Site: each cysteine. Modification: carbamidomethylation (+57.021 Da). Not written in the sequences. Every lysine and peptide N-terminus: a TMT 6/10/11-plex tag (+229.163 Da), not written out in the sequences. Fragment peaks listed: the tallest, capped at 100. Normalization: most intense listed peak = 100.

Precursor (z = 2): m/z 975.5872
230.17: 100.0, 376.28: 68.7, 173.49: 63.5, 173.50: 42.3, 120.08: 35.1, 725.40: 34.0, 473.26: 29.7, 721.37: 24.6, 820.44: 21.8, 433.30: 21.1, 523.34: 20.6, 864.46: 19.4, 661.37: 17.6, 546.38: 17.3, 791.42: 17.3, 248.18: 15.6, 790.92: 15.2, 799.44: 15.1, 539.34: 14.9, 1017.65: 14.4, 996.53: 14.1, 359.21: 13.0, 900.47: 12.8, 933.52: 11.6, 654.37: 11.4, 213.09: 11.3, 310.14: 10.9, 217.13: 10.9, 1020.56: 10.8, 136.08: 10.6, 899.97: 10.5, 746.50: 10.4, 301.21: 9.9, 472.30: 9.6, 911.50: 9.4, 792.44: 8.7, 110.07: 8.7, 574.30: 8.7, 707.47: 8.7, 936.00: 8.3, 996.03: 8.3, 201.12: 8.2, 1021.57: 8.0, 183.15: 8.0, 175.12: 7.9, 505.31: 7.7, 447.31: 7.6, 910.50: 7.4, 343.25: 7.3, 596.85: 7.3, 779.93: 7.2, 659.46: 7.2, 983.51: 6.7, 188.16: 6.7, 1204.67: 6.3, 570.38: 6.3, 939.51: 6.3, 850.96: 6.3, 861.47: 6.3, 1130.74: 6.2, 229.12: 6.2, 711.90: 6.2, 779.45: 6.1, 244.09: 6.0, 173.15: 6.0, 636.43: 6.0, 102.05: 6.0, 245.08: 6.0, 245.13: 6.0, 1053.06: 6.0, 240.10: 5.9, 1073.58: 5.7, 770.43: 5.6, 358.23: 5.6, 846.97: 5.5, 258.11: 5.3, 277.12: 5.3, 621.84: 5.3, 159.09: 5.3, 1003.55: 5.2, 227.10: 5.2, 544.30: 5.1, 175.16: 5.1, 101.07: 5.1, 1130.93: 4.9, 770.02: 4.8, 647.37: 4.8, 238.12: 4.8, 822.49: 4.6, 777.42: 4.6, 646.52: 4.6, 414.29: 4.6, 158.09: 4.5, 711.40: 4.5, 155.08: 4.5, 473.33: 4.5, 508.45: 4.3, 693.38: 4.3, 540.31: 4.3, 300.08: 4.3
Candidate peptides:
1. AGDTFVLSAISILGK (0.99)
Theoretical neutral mass: 1949.1603 Da | Explained intensity: 36% | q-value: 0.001
Explained peaks: 120.08 is imm F | 230.17 is whole tag | 301.21 is b1 | 358.23 is b2 | 376.28 is y1 | 433.30 is y2 | 473.26 is b3 | 546.38 is y3 | 574.30 is b4 | 659.46 is y4 | 693.38 is a5 | 721.37 is b5 | 746.50 is y5 | 820.44 is b6 | 933.52 is b7 | 1017.65 is y8 | 1020.56 is b8 | 1073.58 is b9-H2O | 1130.74 is y9 | 1204.67 is b10

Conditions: Biological source: Sus scrofa domesticus. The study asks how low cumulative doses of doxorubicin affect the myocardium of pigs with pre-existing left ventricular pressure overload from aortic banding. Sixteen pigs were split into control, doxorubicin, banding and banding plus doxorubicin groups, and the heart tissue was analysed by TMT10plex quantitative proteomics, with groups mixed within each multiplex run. Experimental condition: strain: Large White; material: myocardial tissue. Digestion protease: trypsin. Spectra were acquired by HCD fragmentation; the instrument was Orbitrap Fusion.